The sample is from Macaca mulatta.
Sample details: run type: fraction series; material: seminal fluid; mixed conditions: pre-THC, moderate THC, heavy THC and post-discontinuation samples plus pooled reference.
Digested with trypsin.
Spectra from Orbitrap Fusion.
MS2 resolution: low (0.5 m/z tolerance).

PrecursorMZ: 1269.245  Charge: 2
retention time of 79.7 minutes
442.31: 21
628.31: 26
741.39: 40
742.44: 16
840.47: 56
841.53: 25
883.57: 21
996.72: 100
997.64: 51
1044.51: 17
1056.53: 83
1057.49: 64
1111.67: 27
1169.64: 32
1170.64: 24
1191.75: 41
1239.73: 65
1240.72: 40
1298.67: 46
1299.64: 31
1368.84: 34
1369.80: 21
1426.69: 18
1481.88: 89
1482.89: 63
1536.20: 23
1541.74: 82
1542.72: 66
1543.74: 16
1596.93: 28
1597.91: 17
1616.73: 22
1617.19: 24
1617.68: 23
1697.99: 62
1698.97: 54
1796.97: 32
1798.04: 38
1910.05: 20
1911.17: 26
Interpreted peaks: 996.72 = y3, 1481.88 = y8, 1056.53 = b6, 1541.74 = b11, 1542.72 = b11 M+1, 1239.73 = y6, 1057.49 = b6 M+1, 1482.89 = y8 M+1, 1697.99 = y10, 840.47 = b4, 1698.97 = y10 M+1, 997.64 = y3 M+1, 1298.67 = b8, 741.39 = b3, 1240.72 = y6 M+1, 1798.04 = y11 M+1, 1368.84 = y7, 1169.64 = b7, 1796.97 = y11, 1299.64 = b8 M+1, 1596.93 = y9, 1111.67 = y4, 628.31 = b2, 1911.17 = y12 M+1, 841.53 = b4 M+1, 1170.64 = b7 M+1, 1369.80 = y7 M+1, 442.31 = b1, 883.57 = y2, 1910.05 = y12, 1426.69 = b10, 1597.91 = y9 M+1, 1044.51 = b13++, 742.44 = b3 M+1
Rank 1: [TMTpro]-HWLVTDIEGADLK[TMTpro]K[TMTpro]
How sure: 99%
Chemical formula: C98[13C]21H192N22[15N]6O31
Theoretical neutral mass: 2536.4835 Da
Explained intensity: 91%
Source protein: Phosphatidylethanolamine binding protein 4 (PEBP4, F6S0N0)
Residues: 112-125
Taxon: Macaca mulatta